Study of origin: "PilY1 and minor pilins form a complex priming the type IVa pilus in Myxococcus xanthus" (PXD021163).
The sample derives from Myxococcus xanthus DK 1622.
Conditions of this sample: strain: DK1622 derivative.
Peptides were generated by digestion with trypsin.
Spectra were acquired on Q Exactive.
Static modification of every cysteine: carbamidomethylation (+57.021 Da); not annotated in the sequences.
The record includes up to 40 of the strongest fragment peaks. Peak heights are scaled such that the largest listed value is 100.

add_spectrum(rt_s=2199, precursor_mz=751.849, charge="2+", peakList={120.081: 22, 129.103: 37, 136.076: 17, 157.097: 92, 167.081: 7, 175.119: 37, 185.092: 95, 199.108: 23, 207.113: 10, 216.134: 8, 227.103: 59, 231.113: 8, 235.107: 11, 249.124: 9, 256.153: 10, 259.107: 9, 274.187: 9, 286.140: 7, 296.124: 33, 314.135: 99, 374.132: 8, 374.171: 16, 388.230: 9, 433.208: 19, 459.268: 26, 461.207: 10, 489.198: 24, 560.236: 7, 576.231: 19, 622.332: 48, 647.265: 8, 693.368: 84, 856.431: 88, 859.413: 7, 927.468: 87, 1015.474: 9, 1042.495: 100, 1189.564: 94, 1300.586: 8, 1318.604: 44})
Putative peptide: SPEFDAYAYANVR
Assignment confidence: high
Chemical formula: C68H95N17O22 | Backbone bonds with an ion: 11 of 12 | Taxon: Myxococcus xanthus | Measured neutral mass: 1501.683 Da | Residues whose order the peaks leave open: S1-P2
Peak identities:
imm(F) 120.081
imm(Y) 136.076
a2 157.097
b2-H2O 167.081
y1 175.119
b2 185.092
int(PE-CO) 199.108
int(AY-CO) 207.113
int(PE) 227.103
int(AY) 235.107
y2 274.187
a3 286.140
b3-H2O 296.124
b3 314.135
int(PEF) 374.171
y3 388.230
a4 433.208
y4 459.268
b4 461.207
int(PEFD) 489.198
int(PEFDA) 560.236
b5 576.231
y5 622.332
b6 647.265
y6 693.368
y7 856.431
y8 927.468
y9 1042.495
y10 1189.564
y11-H2O 1300.586
y11 1318.604